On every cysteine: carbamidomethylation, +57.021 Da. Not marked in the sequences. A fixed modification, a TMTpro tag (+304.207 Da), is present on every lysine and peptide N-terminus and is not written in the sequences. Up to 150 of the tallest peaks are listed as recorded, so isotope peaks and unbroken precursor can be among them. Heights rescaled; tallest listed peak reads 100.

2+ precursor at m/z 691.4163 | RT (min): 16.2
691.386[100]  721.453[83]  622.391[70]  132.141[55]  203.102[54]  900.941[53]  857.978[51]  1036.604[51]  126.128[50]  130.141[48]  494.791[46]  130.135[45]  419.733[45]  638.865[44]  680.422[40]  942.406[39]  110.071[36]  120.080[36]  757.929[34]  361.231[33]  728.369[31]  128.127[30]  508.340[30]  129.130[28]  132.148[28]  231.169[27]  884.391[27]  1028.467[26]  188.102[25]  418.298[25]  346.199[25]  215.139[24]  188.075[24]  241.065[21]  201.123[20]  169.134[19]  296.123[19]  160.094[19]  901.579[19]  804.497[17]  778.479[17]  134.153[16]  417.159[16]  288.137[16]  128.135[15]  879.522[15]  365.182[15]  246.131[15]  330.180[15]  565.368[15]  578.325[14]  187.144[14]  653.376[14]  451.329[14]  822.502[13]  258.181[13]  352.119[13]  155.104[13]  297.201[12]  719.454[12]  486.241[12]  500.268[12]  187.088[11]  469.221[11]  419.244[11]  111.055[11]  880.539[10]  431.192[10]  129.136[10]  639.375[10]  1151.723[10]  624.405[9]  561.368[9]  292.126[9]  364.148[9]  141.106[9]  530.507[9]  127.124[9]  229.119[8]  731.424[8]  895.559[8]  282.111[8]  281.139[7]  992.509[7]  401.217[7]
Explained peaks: y(2) 231.169 | y(3) 346.199 | b(1) 418.298 | b(2) 565.368 | b(3) 622.391 | b(4) 721.453 | b(5) 822.502 | b(5)-H2O 804.497 | immonium F 120.080 | reporter ion 126.128 | reporter ion 127.124 | reporter ion 128.127 | reporter ion 128.135 | reporter ion 129.130 | reporter ion 129.136 | reporter ion 130.135 | reporter ion 130.141 | reporter ion 132.141 | reporter ion 132.148 | reporter ion 134.153
Possible sequences:
1) IFGVTTLDIV - 0.99
Modifications: only the fixed ones
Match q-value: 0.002
Source protein: Malate dehydrogenase, mitochondrial (MDH2, P40926)
Protein positions: 166-175
Taxon: Homo sapiens
Precursor neutral mass: 1380.818 Da
Order taken from the database: T6-L7, I9-V10

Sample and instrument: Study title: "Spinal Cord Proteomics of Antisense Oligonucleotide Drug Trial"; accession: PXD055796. The sample analysed here came from Homo sapiens. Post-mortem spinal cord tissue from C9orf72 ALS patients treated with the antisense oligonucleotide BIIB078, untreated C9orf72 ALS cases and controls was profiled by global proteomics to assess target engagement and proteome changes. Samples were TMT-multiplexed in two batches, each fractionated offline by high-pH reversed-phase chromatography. Recorded for this sample: run type: fraction series; material: spinal cord tissue; extract: high-pH reversed-phase peptide fraction; fraction: 23. The proteins were cleaved with trypsin. MS/MS on Orbitrap Astral, fragmentation by HCD.